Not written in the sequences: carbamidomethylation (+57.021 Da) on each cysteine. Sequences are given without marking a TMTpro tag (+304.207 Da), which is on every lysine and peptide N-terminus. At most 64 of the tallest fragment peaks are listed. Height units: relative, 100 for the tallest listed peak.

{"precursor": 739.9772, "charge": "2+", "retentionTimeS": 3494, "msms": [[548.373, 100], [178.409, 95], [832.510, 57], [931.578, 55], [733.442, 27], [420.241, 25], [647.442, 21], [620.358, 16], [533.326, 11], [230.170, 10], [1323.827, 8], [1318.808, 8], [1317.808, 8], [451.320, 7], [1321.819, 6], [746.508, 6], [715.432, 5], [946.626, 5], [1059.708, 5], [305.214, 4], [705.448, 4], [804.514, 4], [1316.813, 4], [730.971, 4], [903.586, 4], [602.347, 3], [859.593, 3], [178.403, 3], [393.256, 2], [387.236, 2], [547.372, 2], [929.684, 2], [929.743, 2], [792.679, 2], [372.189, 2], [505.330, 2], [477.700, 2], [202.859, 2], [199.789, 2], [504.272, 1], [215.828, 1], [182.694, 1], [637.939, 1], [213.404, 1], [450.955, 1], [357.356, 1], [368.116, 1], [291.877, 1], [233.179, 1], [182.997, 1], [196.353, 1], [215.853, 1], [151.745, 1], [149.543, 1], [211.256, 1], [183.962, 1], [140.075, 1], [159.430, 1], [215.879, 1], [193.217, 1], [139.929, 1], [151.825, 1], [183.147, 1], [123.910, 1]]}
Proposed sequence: DISLVVPK - 99%
Mass error: +2.3 ppm | Cleavages seen: 7 of 7 | Residues the ladder does not order: none
Explained peaks: y_2 = 548.373; b_5 = 832.510; b_6 = 931.578; b_4 = 733.442; b_1 = 420.241; y_3 = 647.442; b_3 = 620.358; b_2 = 533.326; y_1 = 451.320; y_4 = 746.508; b_4-H2O = 715.432; y_6 = 946.626; y_7 = 1059.708; tag ion = 305.214; a_4 = 705.448; a_5 = 804.514; prec-H2O^2 = 730.971; a_6 = 903.586; b_3-H2O = 602.347; y_5 = 859.593; a_2 = 505.330

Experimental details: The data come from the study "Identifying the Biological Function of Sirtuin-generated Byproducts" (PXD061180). Organism of origin: Homo sapiens. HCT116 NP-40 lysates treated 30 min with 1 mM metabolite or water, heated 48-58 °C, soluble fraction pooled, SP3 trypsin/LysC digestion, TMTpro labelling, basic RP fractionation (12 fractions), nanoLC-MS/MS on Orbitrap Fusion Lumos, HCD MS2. The sample: strain: HCT116; material: cell lysate; extract: soluble fraction after 48-58 °C heat gradient; multiplexed treatments: water control, O-acetyl-ADP-ribose, ADP-ribose, nicotinamide, NAD, AMP (1 mM each). Cleaved with trypsin. Acquired on Orbitrap Fusion Lumos with HCD.